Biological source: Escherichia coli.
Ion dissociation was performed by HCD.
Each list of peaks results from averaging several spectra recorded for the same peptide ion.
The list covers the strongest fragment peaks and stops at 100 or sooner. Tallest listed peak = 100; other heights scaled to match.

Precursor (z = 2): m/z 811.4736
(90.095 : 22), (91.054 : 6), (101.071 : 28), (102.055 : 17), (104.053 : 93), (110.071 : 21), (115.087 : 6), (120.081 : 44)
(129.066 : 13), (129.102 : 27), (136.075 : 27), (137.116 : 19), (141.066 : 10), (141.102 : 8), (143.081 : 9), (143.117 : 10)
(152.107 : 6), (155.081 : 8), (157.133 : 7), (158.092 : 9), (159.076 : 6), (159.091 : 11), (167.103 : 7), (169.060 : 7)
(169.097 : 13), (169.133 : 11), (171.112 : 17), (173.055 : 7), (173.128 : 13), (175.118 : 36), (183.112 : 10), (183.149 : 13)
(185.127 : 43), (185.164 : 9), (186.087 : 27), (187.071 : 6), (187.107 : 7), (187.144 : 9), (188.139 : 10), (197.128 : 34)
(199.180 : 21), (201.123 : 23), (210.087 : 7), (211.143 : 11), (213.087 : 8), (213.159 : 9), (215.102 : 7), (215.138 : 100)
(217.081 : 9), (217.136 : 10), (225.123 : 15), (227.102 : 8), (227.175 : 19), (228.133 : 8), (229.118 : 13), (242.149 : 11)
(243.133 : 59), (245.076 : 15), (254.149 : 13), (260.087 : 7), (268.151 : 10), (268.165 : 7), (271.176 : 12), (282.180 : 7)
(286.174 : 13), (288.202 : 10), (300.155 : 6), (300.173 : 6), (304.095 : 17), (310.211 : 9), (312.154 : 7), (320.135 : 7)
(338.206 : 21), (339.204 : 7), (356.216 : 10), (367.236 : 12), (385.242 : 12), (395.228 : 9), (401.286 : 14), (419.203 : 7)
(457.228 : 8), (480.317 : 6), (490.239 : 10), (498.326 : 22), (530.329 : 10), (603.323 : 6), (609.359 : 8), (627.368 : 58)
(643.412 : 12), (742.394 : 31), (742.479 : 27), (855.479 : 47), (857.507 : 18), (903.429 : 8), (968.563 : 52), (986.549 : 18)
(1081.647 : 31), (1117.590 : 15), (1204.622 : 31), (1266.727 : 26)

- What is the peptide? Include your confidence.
  ELLGQLLLDEIVTR[+10.0083] (prob. 0.99)

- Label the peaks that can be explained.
  215.138: a2, 243.133: b2, 627.368: y5, 968.563: y8, 855.479: y7, 185.127: y1, 1081.647: y9, 742.394: y6, 101.071: imm Q, 1266.727: y11, 498.326: y4, 338.206: b3-H2O, 102.055: a1, 225.123: b2-H2O, 286.174: y2, 385.242: y3, 367.236: y3-H2O, 356.216: b3, 395.228: b4-H2O, 609.359: y5-H2O, 457.228: internal DEIV, 268.165: y2-H2O, 339.204: b3-H2O M+1, 480.317: y4-H2O

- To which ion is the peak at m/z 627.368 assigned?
  For m/z 627.368, the assignment is y5: the last 5 residues (EIVTR), charge 1+.

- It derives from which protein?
  Coenzyme A biosynthesis bifunctional protein CoaBC (coaBC, P0ABQ0), residues 386 to 399.

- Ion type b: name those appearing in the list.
  b2 and b3.

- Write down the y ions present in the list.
  y1, y2, y3, y4, y5, y6, y7, y8, y9 and y11.